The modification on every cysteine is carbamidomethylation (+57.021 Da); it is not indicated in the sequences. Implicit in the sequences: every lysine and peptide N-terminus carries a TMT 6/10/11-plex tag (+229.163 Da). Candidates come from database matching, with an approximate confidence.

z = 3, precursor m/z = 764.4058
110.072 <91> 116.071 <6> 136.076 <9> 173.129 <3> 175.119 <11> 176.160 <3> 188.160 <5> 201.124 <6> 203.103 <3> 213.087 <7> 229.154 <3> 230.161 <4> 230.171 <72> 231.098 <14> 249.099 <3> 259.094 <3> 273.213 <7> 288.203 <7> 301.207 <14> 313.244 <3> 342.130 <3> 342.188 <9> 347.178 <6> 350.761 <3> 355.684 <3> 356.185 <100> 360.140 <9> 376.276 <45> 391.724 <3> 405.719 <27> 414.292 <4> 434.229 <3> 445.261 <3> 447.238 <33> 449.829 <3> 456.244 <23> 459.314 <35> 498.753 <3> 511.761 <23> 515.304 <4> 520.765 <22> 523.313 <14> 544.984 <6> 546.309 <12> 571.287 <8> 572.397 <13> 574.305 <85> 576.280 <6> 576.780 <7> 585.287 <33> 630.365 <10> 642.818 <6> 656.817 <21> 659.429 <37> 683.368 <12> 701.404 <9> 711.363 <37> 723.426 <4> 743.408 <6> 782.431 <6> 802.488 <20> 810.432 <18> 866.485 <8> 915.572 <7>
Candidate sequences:
#1 ASGEHVTEEE(me)IE(me)SLM(ox)K [85%]
PTMs: methylation on E10, methylation on E12 and oxidation on M15
Calculated monoisotopic mass: 2290.1768 Da
Mass error: +8.2 ppm
Protein: Troponin C, skeletal muscle (Tnnc2, P20801)
Observed mass: 2290.196 Da
Annotation: {"immonium H": 110.072, "internal VT-CO": 173.129, "internal VT": 201.124, "internal TE-CO": 203.103, "internal TE-H2O": 213.087, "intact tag": 230.171, "internal TE": 231.098, "internal EE": 259.094, "a(1)": 273.213, "b(1)": 301.207, "internal TEE-H2O": 342.130, "b(5)-H2O(2+)": 347.178, "b(5)(2+)": 356.185, "internal TEE": 360.140, "y(1)": 376.276, "b(6)(2+)": 405.719, "b(3)": 445.261, "b(7)-H2O(2+)": 447.238, "b(7)(2+)": 456.244, "y(2)-CH4SO": 459.314, "b(8)-H2O(2+)": 511.761, "b(8)(2+)": 520.765, "y(2)": 523.313, "a(4)": 546.309, "y(3)-CH4SO": 572.397, "b(4)": 574.305, "b(9)-H2O(2+)": 576.280, "b(9)-H2O(2+) isotope": 576.780, "b(9)(2+)": 585.287, "b(10)(2+)": 656.817, "y(4)-CH4SO": 659.429, "a(5)": 683.368, "b(5)": 711.363, "y(4)": 723.426, "y(5)-CH4SO": 802.488, "b(6)": 810.432, "y(5)": 866.485, "y(6)-CH4SO": 915.572}

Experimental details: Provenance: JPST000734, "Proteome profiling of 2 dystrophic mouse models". Organism: Mus musculus. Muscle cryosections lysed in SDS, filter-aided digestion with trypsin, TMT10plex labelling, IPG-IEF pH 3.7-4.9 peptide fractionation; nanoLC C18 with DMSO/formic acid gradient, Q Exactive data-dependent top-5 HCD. The sample: strain: C57BL/6 background; material: tibialis anterior muscle; health: mixed: healthy and Duchenne muscular dystrophy models; time: 80 weeks of age; multiplexed genotypes: wild type, mdx, mdx52 (3 mice each); fraction: IEF fraction 64. The protein sample was treated with trypsin for digestion. For these measurements the instrument was Q Exactive and fragmentation was done by HCD.